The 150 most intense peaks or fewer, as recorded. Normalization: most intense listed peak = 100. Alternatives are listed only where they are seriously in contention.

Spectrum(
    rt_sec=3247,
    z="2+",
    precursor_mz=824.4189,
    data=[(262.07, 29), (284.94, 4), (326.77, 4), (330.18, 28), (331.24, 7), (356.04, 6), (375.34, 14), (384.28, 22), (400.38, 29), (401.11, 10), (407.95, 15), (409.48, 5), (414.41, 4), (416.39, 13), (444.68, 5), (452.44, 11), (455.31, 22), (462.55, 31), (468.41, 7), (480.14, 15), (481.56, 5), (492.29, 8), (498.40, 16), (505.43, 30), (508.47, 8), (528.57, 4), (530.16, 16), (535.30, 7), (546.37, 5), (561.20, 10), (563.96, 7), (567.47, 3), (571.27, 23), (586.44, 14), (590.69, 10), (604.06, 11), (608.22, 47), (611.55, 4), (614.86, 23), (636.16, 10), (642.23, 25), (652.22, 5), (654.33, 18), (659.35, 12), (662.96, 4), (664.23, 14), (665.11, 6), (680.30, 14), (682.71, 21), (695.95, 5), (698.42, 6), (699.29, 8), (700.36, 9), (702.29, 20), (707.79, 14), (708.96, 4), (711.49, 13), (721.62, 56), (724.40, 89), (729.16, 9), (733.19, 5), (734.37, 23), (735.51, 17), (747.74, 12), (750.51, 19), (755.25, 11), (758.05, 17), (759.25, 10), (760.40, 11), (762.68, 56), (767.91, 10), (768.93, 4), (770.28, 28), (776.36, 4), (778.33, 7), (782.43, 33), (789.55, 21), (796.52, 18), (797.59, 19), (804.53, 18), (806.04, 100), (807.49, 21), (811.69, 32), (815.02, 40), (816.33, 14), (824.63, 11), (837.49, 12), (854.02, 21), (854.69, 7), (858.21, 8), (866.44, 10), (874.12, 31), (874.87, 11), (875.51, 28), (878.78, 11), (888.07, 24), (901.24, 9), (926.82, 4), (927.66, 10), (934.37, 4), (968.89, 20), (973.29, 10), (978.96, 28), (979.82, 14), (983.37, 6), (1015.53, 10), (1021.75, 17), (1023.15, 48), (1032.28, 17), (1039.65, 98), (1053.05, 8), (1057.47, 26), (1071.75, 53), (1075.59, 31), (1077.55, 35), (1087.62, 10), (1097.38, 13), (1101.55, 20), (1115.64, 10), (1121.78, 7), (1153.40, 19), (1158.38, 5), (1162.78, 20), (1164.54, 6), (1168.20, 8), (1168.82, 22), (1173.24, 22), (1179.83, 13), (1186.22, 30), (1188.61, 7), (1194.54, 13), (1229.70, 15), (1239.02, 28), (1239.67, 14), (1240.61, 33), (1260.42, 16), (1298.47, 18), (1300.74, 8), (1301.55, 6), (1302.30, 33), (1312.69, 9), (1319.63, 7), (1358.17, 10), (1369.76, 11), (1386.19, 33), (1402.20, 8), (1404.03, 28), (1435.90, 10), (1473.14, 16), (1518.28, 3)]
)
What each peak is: {"262.07": "y2", "480.14": "y4", "608.22": "y5", "721.62": "y6", "1077.55": "y9", "1240.61": "y10", "571.27": "b4", "700.36": "b5", "1239.67": "b10", "815.02": "prec-H2O++"}
Candidate sequences:
- MLYYENLIQAFSR: 99%
Modifications: none
Bond coverage: 8 of 12
Protein's organism: Akkermansia muciniphila
Observed mass: 1646.823 Da

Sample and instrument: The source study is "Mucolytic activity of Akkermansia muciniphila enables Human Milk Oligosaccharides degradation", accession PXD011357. Origin (species): Akkermansia muciniphila ATCC BAA-835. Cell pellets lysed in SDS/DTT buffer by sonication; 40 µg protein run on a Bis-Tris gel, each lane cut into 3 slices, in-gel trypsin digestion; nLC-MS/MS on LTQ-Orbitrap XL, MaxQuant label-free quantification. Recorded for this sample: strain: Muc T (ATCC BAA-835); material: cells; genotype: wild type; medium: basal medium with 0.5% purified mucin; time: 15 h. The protease used was trypsin. Fragmentation = CID. Fragment m/z values are accurate only to about 0.5.